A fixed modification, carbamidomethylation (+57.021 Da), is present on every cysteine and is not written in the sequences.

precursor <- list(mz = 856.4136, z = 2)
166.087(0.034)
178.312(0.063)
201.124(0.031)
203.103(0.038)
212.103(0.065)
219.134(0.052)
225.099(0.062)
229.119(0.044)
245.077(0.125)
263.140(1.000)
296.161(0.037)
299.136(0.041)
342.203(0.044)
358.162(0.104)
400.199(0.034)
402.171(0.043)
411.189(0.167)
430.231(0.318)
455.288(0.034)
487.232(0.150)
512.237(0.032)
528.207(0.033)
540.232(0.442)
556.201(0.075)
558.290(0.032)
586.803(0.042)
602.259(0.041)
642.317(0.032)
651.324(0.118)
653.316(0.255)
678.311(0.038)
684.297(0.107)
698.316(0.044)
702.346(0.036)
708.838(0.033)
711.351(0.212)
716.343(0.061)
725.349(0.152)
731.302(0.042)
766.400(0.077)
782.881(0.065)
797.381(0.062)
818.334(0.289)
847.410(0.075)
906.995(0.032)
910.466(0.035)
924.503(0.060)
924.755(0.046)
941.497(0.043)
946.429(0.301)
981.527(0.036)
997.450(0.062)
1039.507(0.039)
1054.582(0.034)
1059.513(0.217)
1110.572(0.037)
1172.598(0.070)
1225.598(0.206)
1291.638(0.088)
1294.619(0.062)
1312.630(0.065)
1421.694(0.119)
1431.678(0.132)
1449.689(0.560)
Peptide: (-17.03)-QALDELLKSEDSHPF
Assignment confidence: confident
Molecular formula: C76H114N18O27
Calculated mass: 1710.8101 Da
Error: +1.5 ppm
Bond coverage: 12 of 14
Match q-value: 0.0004
Protein: Proton-coupled amino acid transporter 2 (SLC36A2, Q495M3)
Protein's organism: Homo sapiens
Observed mass: 1710.813 Da
Order taken from the database: Q1-L3
Annotated peaks: 166.09 = y(1); 201.12 = int. LD-CO; 225.10 = int. SH; 229.12 = int. LD; 245.08 = int. DE; 263.14 = y(2); 296.16 = b(3); 358.16 = int. LDE; 400.20 = y(3); 411.19 = b(4); 487.23 = y(4); 512.24 = a(5); 540.23 = b(5); 586.80 = y(10)²⁺; 602.26 = y(5); 642.32 = y(11)-H2O²⁺; 651.32 = y(11)²⁺; 653.32 = b(6); 708.84 = y(12)²⁺; 716.34 = b(13)-H2O²⁺; 725.35 = b(13)²⁺; 731.30 = y(6); 766.40 = b(7); 818.33 = y(7); 847.41 = precursor-H2O²⁺; 946.43 = y(8); 981.53 = b(9); 1059.51 = y(9); 1110.57 = b(10); 1172.60 = y(10); 1225.60 = b(11); 1294.62 = b(12)-H2O; 1312.63 = b(12); 1421.69 = a(13); 1431.68 = b(13)-H2O; 1449.69 = b(13)

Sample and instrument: The sample was taken from Homo sapiens. The sample: method: Orbitrap Fusion Lumos, chymotrypsin digest, EThcD. The proteins were cleaved with chymotrypsin. Fragmentation | HCD.